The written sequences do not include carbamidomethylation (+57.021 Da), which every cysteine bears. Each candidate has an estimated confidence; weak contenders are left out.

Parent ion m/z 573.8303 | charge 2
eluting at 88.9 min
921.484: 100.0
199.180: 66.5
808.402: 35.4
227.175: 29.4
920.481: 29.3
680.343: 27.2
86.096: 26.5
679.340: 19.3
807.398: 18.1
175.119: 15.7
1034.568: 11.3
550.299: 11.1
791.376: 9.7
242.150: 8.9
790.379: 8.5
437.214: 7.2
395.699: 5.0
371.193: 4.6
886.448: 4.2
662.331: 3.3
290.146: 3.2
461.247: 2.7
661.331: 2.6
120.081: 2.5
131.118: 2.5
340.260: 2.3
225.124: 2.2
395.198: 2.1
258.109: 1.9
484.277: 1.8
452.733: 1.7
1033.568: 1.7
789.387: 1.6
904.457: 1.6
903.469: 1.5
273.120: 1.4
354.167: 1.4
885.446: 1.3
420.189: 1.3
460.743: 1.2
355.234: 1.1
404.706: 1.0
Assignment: IILQELFDR
Certainty: 0.99
Other candidates: none in contention
Mods: none | Molecular formula: C53H87N13O15 | Theoretical neutral mass: 1145.6445 Da | Share of listed intensity explained: 56% | Bond coverage: 8 of 8 | Taxon: Pisum sativum | Order not fixed by the main ion series: none
Explained peaks: 175.119 is y1, 290.146 is y2, 437.214 is y3, 550.299 is y4, 679.340 is y5, 807.398 is y6, 920.481 is y7, 460.743 is y7++, 1033.568 is y8, 227.175 is b2, 340.260 is b3, 273.120 is y2-NH3, 420.189 is y3-NH3, 661.331 is y5-H2O, 789.387 is y6-H2O, 790.379 is y6-NH3, 395.198 is y6-H2O++, 199.180 is a2, 242.150 is int LQ, 258.109 is int QE, 355.234 is int ILQ, 371.193 is int LQE, 484.277 is int ILQE, 86.096 is imm. L/I, 120.081 is imm. F

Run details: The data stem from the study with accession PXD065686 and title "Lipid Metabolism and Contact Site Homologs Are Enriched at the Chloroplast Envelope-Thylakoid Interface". Biological source: Lathyrus oleraceus. The sample: material: chloroplast membrane fraction; extract: sucrose gradient membrane fraction, in-gel tryptic digest. The proteins underwent trypsin digestion. The measurements were made on Orbitrap Eclipse.